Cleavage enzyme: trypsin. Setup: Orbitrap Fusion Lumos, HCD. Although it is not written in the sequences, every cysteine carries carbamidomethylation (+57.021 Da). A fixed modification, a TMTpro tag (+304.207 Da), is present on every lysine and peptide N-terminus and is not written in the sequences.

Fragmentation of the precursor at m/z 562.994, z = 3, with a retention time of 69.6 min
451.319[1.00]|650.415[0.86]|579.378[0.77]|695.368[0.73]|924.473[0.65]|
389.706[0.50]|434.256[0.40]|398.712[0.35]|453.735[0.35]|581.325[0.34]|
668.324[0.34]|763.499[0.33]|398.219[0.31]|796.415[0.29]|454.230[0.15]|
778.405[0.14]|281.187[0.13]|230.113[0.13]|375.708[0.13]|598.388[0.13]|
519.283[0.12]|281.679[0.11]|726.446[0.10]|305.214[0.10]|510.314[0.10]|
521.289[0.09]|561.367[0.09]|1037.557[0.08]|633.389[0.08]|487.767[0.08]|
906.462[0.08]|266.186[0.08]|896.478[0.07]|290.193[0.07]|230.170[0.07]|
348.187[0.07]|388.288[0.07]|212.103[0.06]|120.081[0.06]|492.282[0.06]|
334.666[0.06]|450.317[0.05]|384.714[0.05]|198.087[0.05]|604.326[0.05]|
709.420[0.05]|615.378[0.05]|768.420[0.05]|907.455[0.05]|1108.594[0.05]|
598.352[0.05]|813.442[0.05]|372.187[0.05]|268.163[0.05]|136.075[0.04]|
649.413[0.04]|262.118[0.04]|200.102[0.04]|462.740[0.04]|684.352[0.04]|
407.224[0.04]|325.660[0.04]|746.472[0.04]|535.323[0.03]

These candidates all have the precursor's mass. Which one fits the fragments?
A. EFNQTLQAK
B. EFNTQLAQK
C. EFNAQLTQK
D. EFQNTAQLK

Select B (EFNTQLAQK). How many b and y ions match? 8 for A, 12 for B, 7 for C and 5 for D.

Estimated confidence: 0.99
Peaks accounted for:
* 451.32 = y1
* 579.38 = y2
* 290.19 = y2++
* 650.42 = y3
* 763.50 = y4
* 434.26 = b1
* 581.33 = b2
* 695.37 = b3
* 796.42 = b4
* 924.47 = b5
* 1037.56 = b6
* 1108.59 = b7
* 561.37 = y2-H2O
* 281.68 = y2-NH3++
* 633.39 = y3-NH3
* 746.47 = y4-NH3
* 778.41 = b4-H2O
* 906.46 = b5-H2O
* 907.46 = b5-NH3
* 768.42 = a4
* 896.48 = a5
* 200.10 = int. AQ
* 212.10 = int. TQ-H2O
* 230.11 = int. TQ
* 262.12 = int. FN
* 120.08 = immonium F
* 305.21 = tag ion